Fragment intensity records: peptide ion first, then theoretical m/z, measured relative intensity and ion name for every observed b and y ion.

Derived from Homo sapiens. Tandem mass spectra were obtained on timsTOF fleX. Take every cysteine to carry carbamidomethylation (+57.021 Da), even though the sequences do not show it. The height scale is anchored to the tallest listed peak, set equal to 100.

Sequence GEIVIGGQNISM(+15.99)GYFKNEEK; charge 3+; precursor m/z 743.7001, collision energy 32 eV
(399.224 | 36) b4
(512.308 | 27) b5
(738.345 | 44) y12++
(794.404 | 18) y6
(830.885 | 72) y14++
(859.396 | 100) y15++
(915.938 | 26) y16++
(965.472 | 30) y17++

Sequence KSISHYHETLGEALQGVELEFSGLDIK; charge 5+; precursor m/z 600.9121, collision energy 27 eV
(542.265 | 67) b9++
(545.329 | 80) y5
(553.309 | 62) b5
(632.361 | 29) y6
(691.839 | 99) b12++
(727.357 | 68) b13++
(774.419 | 51) y14++
(779.430 | 58) y7
(783.899 | 67) b14++
(876.439 | 57) b16++
(908.472 | 53) y8
(990.495 | 100) b18++
(1021.556 | 23) y9

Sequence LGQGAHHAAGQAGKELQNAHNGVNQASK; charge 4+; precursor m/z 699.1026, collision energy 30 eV
(477.741 | 74) y9++
(564.289 | 59) b6
(642.831 | 48) b14++
(646.352 | 35) y6
(703.373 | 63) y7
(755.374 | 69) y14++
(772.385 | 67) b8
(817.416 | 36) y8
(819.421 | 61) y15++
(884.945 | 100) b18++
(920.464 | 55) b19++
(954.475 | 24) y9
(1025.512 | 39) y10
(1028.502 | 48) b11

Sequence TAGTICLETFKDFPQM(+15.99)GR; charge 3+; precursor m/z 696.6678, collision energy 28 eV
(604.276 | 54) b6
(604.287 | 87) y5
(742.858 | 72) b13++
(751.356 | 72) y6
(822.879 | 100) y13++
(866.383 | 90) y7
(879.421 | 87) y14++
(929.945 | 84) y15++
(958.456 | 58) y16++
(993.974 | 72) y17++
(994.477 | 42) y8

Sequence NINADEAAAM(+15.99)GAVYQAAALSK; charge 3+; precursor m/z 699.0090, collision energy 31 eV
(234.145 | 64) y2
(342.177 | 35) b3
(347.229 | 54) y3
(413.214 | 54) b4
(418.266 | 84) y4
(426.235 | 10) y8++
(489.303 | 54) y5
(528.241 | 51) b5
(560.340 | 55) y6
(613.316 | 69) y12++
(648.834 | 100) y13++
(657.284 | 64) b6
(684.353 | 65) y14++
(688.399 | 53) y7
(728.321 | 9) b7
(799.358 | 47) b8
(841.906 | 73) y17++
(851.462 | 72) y8
(870.395 | 51) b9
(934.446 | 82) y19++
(950.531 | 45) y9
(1017.431 | 38) b10
(1021.568 | 25) y10
(1074.452 | 10) b11
(1078.589 | 25) y11
(1145.489 | 36) b12
(1225.625 | 25) y12
(1296.662 | 60) y13
(1438.736 | 19) y15

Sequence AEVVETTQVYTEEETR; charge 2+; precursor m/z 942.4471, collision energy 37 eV
(300.155 | 65) b3
(528.266 | 93) b5
(534.252 | 79) y4
(629.314 | 33) b6
(663.294 | 81) y5
(730.362 | 12) b7
(764.342 | 29) y6
(858.420 | 64) b8
(927.405 | 100) y7
(957.489 | 58) b9
(1026.474 | 14) y8
(1255.580 | 82) y10
(1356.628 | 12) y11
(1485.670 | 12) y12

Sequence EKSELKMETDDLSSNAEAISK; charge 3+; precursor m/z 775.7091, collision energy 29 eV
(258.145 | 48) b2
(587.304 | 65) b5
(618.346 | 72) y6
(715.398 | 59) b6
(732.389 | 24) y7
(753.853 | 100) b13++
(819.421 | 43) y8
(846.439 | 22) b7
(854.391 | 67) b15++
(906.453 | 60) y9
(990.975 | 31) y18++
(1034.491 | 75) y19++

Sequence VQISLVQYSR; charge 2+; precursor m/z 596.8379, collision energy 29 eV
(341.218 | 40) b3
(425.214 | 39) y3
(428.250 | 46) b4
(553.273 | 65) y4
(640.403 | 29) b6
(652.341 | 27) y5
(765.425 | 38) y6
(852.457 | 51) y7
(965.541 | 100) y8
(1093.600 | 25) y9

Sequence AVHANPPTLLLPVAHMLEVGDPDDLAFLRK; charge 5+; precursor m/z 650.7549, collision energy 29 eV
(416.298 | 38) y3
(493.252 | 100) b5
(537.801 | 47) y9++
(563.366 | 71) y4
(564.332 | 69) b11++
(590.305 | 56) b6
(623.825 | 62) y11++
(634.404 | 45) y5
(747.488 | 76) y6
(788.405 | 96) b8
(862.515 | 61) y7
(901.489 | 40) b9
(928.472 | 94) y16++
(977.541 | 24) y8
(1014.573 | 38) b10
(1062.051 | 43) y19++

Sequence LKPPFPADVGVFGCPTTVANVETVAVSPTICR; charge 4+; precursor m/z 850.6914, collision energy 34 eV
(242.186 | 29) b2
(335.150 | 14) y2
(448.234 | 32) y3
(561.321 | 64) b11++
(646.334 | 44) y5
(723.375 | 39) y13++
(733.366 | 100) y6
(743.382 | 21) b14++
(808.427 | 29) y15++
(832.435 | 34) y7
(892.956 | 30) b17++
(903.472 | 30) y8
(958.001 | 24) y18++
(978.008 | 33) b19++
(1002.540 | 21) y9
(1022.567 | 18) b10
(1035.030 | 49) b20++
(1084.564 | 17) b21++
(1103.588 | 28) y10
(1149.085 | 23) b22++
(1199.609 | 37) b23++
(1249.143 | 17) b24++
(1268.704 | 33) b12
(1284.662 | 25) b25++